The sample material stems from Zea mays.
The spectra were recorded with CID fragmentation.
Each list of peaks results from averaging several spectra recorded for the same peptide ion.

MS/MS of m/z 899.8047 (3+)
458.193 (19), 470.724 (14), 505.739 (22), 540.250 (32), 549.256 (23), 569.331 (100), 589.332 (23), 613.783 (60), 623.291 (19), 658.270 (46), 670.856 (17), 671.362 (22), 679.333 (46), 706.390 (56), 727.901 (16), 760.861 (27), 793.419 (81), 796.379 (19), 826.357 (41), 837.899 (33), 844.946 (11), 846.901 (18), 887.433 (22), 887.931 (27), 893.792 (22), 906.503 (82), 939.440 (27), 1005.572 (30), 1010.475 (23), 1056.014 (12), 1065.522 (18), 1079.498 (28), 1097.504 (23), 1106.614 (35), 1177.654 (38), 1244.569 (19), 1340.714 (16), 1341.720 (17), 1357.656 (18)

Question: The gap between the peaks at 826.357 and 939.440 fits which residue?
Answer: Difference 113.083, in line with leucine or isoleucine (L/I) (residue mass 113.084).

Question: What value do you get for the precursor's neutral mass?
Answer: Multiplying (m/z − 1.00728) by 3 gives a neutral mass of 2696.392 Da.

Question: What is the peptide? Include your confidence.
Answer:
- RDADAEPALASFLYATVLSHPSLPR, firm

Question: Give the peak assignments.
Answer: y5 569.331 | y8 906.503 | y7 793.419 | b12-H2O 2+ 613.783 | y6 706.390 | b13 2+ 679.333 | b6 658.270 | b8 826.357 | y11 1177.654 | y10 1106.614 | b16-H2O 2+ 837.899 | b11-H2O 2+ 540.250 | y9 1005.572 | b11-H2O 1079.498 | b9 939.440 | b17-NH3 2+ 887.931 | b14 2+ 760.861 | y11 2+ 589.332 | b11 2+ 549.256 | b11 1097.504 | b10 1010.475 | b10 2+ 505.739 | b17-H2O 2+ 887.433 | y12 2+ isotope 671.362 | prec-H2O 3+ 893.792 | b15 2+ 796.379 | b12 1244.569 | b4 458.193 | b13 1357.656 | b16 2+ 846.901 | y12 2+ 670.856 | y12 isotope 1341.720 | y12 1340.714 | b20-H2O 2+ 1056.014